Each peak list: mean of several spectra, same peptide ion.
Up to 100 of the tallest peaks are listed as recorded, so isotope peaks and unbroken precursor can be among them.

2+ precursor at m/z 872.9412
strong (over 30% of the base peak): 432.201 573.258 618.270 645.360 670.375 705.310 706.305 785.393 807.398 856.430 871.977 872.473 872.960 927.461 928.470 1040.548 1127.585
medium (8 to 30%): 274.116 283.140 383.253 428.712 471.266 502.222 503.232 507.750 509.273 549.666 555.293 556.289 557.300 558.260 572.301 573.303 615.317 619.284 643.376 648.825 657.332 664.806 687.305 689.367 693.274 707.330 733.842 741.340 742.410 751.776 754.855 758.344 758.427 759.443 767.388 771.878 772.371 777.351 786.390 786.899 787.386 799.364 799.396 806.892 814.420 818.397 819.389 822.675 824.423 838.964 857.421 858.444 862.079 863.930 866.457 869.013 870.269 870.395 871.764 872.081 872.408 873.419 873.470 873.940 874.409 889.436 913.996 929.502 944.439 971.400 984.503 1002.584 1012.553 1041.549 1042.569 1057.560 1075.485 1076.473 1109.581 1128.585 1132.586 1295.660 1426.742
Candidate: KIEDAIDAAISWLDAN
Certainty: 0.99
Chemical formula: C77H121N19O27 | Monoisotopic mass: 1743.8679 Da | Explained intensity: 44%
Annotation:
432.20: y4
618.27: y5
705.31: y6
818.40: y7
889.44: y8
1075.49: y10
557.30: b5
670.38: b6
785.39: b7
856.43: b8
428.71: b8^2+
927.46: b9
1040.55: b10
1127.59: b11
657.33: b12^2+
1426.74: b13
806.89: b15^2+
687.31: y6-H2O
767.39: b7-H2O
1109.58: b11-H2O
555.29: b11-H2O^2+
1295.66: b12-H2O
648.83: b12-NH3^2+
1012.55: a10
863.93: precursor-H2O^2+
502.22: int SWLD
619.28: y5 isotope
786.39: b7 isotope
787.39: b7 2nd isotope
819.39: y7 isotope
857.42: b8 isotope
928.47: b9 isotope
1041.55: b10 isotope
1042.57: b10 2nd isotope
1076.47: y10 isotope
1128.59: b11 isotope

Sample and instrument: The biological source of the sample is Zea mays. Fragmentation technique: CID.